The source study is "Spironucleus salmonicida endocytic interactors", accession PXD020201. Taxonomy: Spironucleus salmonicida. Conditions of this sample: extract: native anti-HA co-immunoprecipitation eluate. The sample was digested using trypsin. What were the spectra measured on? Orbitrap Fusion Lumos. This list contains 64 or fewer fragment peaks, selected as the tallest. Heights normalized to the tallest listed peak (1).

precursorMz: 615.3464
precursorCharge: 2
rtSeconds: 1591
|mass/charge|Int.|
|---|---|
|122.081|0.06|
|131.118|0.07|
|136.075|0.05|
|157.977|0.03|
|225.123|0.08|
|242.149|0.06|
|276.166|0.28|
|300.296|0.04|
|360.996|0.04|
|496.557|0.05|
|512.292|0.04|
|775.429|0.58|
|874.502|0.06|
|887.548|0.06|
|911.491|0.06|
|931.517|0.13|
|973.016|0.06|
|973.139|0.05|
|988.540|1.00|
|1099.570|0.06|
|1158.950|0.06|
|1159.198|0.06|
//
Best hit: LQGGVGTLLDTR
Confidence: 99%
Precursor error: +0.6 ppm | Explained intensity: 76% | Bonds covered: 5 of 11 | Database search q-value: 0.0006 | Protein match: Dynein heavy chain (SS50377_14661, V6LX80) | Species: Spironucleus salmonicida
Peak identities: b_2-NH3 225.123 | b_2 242.149 | y_2 276.166 | y_7 775.429 | y_8 874.502 | y_9 931.517 | y_10 988.540 | y_11-NH3 1099.570